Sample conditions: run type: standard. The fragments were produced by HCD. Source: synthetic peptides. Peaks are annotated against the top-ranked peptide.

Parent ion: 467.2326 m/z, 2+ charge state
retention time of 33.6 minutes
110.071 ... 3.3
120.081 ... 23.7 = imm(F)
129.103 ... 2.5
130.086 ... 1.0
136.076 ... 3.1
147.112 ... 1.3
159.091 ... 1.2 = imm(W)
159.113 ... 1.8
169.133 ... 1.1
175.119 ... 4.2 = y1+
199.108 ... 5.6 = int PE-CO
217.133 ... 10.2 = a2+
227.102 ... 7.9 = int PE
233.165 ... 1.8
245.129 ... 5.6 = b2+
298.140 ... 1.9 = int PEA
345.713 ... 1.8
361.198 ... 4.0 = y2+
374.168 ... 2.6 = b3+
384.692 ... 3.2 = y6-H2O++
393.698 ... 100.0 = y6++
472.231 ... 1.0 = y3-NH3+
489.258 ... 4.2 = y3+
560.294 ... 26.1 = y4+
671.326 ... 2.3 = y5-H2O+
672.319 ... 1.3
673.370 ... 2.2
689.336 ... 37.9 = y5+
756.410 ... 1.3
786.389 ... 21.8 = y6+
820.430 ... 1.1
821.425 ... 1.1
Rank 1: FPEAQWR
ID confidence: secure, 99%
PTMs: none
Elemental formula: C44H60N12O11
Theoretical neutral mass: 932.4505 Da
Cleavages seen: 6 of 6
Neutral mass: 932.451 Da
Residues whose order the peaks leave open: none